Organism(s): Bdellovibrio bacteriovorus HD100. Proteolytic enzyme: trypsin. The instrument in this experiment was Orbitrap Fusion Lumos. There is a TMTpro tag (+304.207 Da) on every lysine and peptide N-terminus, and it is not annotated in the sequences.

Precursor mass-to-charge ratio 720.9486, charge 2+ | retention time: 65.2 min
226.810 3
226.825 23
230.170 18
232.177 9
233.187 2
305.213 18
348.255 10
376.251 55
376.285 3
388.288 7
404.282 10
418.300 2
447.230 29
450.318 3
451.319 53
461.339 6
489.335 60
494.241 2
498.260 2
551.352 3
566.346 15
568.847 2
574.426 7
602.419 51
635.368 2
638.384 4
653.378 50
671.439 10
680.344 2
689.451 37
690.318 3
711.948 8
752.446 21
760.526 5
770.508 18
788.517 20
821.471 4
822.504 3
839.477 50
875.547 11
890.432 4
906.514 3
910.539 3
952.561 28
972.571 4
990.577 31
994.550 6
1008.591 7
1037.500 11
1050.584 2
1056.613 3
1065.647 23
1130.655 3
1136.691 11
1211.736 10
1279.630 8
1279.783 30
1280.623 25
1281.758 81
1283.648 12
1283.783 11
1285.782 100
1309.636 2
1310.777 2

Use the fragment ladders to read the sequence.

The 2+ precursor at m/z 720.9486 corresponds to a neutral mass of 1439.883 Da.

For the y series, read from the C-terminus and start from water plus a proton (19.018):
y1 451.319: +432.301 = K(+304.21)
y2 566.346: +115.027 = D
y3 653.378: +87.032 = S
y4 752.446: +99.068 = V
y5 839.477: +87.031 = S
y6 952.561: +113.084 = L/I
y7 1065.647: +113.086 = L/I
Last y ion to MH+: 375.24 = A with the terminal +304.21

b-ion series, N-terminus onward, starting at 1.007 (a proton):
b1 376.251: +375.244 = A with the terminal +304.21
b2 489.335: +113.084 = L/I
b3 602.419: +113.084 = L/I
b4 689.451: +87.032 = S
b5 788.517: +99.066 = V
b6 875.547: +87.030 = S
b7 990.577: +115.030 = D
What is left from the last b ion to MH+ less water: 432.30 = K(+304.21)

It matches ALLSVSDK, which is 1439.884 Da by calculation. The ladders do not distinguish L from I.

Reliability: 0.99
Identified fragments:
cleaved tag 305.213
a1 348.255
b1 376.251
y1 451.319
a2 461.339
b2 489.335
y2 566.346
a3 574.426
b3 602.419
y3-H2O 635.368
y3 653.378
b4-H2O 671.439
b4 689.451
precursor-H2O²⁺ 711.948
y4 752.446
a5 760.526
b5-H2O 770.508
b5 788.517
y5-H2O 821.471
y5 839.477
b6 875.547
y6 952.561
b7-H2O 972.571
b7 990.577
y7 1065.647
Further peaks fit a co-eluting peptide: VFSLAGDASNR [z=2] - y4 447.230, b2 551.352, b3 638.384, y7 690.318, b5 822.504, y9 890.432, b7 994.550, y10 1037.500